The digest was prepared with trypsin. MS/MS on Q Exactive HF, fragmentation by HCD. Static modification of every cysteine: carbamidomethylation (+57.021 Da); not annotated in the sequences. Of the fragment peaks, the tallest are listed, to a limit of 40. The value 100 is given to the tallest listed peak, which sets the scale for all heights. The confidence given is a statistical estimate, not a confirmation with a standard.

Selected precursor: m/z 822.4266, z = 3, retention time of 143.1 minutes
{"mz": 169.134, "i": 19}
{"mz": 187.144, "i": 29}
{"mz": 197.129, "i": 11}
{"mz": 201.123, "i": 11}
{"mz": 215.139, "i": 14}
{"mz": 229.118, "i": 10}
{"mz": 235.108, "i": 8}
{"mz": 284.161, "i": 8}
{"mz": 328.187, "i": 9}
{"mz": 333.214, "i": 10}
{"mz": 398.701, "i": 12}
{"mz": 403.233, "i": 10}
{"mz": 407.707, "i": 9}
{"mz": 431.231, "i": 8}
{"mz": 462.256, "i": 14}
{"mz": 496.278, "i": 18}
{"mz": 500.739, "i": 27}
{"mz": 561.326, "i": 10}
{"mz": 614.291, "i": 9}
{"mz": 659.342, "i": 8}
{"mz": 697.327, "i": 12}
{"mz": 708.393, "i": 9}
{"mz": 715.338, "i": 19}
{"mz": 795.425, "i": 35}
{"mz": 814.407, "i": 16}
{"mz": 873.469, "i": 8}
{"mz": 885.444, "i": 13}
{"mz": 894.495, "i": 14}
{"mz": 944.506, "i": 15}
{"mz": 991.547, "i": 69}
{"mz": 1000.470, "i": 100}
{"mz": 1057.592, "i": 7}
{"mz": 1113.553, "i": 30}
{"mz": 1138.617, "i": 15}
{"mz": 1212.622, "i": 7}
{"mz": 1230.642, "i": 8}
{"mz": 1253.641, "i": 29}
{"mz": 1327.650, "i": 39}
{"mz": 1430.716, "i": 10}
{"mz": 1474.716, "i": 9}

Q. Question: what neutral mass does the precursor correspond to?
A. 2464.258 Da, which is the difference m/z − 1.00728 multiplied by 3.

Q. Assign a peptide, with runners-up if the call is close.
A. EAREQTVADLVDFPVSFVESVK
Confidence in the match: 99%

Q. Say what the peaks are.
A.
169.134 internal PV-CO
197.129 internal PV
201.123 internal TV
229.118 internal DL
235.108 b4-NH3^2
284.161 internal PVS
328.187 internal DLV
333.214 y3
398.701 b7-H2O^2
407.707 b7^2
431.231 internal FPVS
462.256 y4
496.278 y9^2
500.739 b9^2
561.326 y5
614.291 b5
659.342 internal PVSFVE
697.327 b6-H2O
708.393 y6
715.338 b6
795.425 y7
814.407 b7
885.444 b8
894.495 y8
991.547 y9
1000.470 b9
1113.553 b10
1138.617 y10
1212.622 b11
1253.641 y11
1327.650 b12
1474.716 b13

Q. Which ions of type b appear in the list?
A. b5, b6, b7, b8, b9, b10, b11, b12 and b13.

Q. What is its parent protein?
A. Vitellogenin-3 (vit-3, Q9N4J2, Caenorhabditis elegans), residues 1574 to 1595; the same sequence is also encoded elsewhere (other genes: 1).

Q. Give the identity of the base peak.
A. The ion b9 accounts for m/z 1000.470: the first 9 residues (EAREQTVAD), charge 1+.